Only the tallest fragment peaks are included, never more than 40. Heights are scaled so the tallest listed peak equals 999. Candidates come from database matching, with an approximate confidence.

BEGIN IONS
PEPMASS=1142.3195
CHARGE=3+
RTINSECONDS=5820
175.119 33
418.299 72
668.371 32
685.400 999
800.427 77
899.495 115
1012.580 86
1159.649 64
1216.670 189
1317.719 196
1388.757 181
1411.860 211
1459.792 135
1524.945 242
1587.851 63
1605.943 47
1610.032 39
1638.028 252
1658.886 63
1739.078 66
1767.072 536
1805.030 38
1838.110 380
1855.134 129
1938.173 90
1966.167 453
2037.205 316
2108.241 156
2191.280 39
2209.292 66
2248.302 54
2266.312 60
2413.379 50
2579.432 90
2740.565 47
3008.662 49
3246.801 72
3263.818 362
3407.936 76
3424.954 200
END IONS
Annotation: 175.119 is y1+ +R | 685.400 is y6+ | 800.427 is y7+ +D | 899.495 is y8+ +V | 1012.580 is y9+ +I | 1159.649 is y10+ +F | 1216.670 is y11+ +G | 1317.719 is y12+ +T | 1388.757 is y13+ +A | 1459.792 is y14+ +A | 1587.851 is y15+ +Q | 1658.886 is y16+ +A | 418.299 is b1+ +(+304.21)-I | 1411.860 is b11+ | 1524.945 is b12+ +L | 1638.028 is b13+ +L | 1767.072 is b14+ +E | 1838.110 is b15+ +A | 1966.167 is b16+ +Q | 2037.205 is b17+ +A | 2108.241 is b18+ +A | 2209.292 is b19+ +T | 2266.312 is b20+ +G | 2413.379 is b21+ +F | 2740.565 is b24+ +IVD | 668.371 is y6-NH3+ | 2191.280 is b19-H2O+ | 2248.302 is b20-H2O+ | 1610.032 is a13+ | 1739.078 is a14+ | 1938.173 is a16+ | 3424.954 is precursor+
Candidate peptides:
  (+304.21)-IGLVRPGTALELLEAQAATGFIVDPVSNLR: secure
Theoretical neutral mass: 3423.9414 Da | Error: -1.4 ppm | Explained intensity: 87% | Backbone bonds with an ion: 16 of 29

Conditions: Sample details: organism: Homo sapiens; strain: H1299; material: cells. Proteins were subjected to digestion with trypsin. What were the spectra measured on? Q Exactive HF-X.